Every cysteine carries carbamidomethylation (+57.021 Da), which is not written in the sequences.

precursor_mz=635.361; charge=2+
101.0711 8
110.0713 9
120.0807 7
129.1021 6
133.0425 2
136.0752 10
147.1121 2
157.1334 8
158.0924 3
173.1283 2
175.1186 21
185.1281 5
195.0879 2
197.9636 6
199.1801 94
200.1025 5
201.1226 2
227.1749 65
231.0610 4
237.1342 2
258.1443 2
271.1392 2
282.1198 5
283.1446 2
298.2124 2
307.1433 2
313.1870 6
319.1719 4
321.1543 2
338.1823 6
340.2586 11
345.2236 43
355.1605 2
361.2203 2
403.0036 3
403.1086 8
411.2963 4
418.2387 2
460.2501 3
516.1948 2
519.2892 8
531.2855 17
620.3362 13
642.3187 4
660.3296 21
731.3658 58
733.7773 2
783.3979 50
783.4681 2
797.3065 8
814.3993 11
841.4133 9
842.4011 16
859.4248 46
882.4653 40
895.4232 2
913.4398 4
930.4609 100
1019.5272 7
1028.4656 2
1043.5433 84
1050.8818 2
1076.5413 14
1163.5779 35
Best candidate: ILLAQAEADGIR (0.99)
Elemental formula: C55H96N16O18; Calculated monoisotopic mass: 1268.7089 Da; Protein: Putative flotillin-2 (A0A3Q0KEA0); Location: 309-320; Precursor neutral mass: 1268.707 Da
Peak identities: 101.07: imm(Q) | 157.13: int(LA-CO) | 158.09: y1-NH3 | 175.12: y1 | 185.13: int(LA) | 199.18: a2 | 200.10: int(AQ) | 227.17: b2 | 271.14: int(AQA) | 298.21: int(LLA) | 313.19: int(LAQ) | 340.26: b3 | 345.22: y3 | 411.30: b4 | 460.25: y4 | 531.29: y5 | 642.32: y6-H2O | 660.33: y6 | 731.37: y7 | 841.41: y8-H2O | 842.40: y8-NH3 | 859.42: y8 | 913.44: y9-NH3 | 930.46: y9 | 1043.54: y10

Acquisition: Sample source (organism): Schistosoma mansoni. Sample conditions: material: esophageal fragment of adult worm; time: adult, 45 days after mouse infection. Proteins were cut into peptides with trypsin. Analysis was carried out on Q Exactive HF.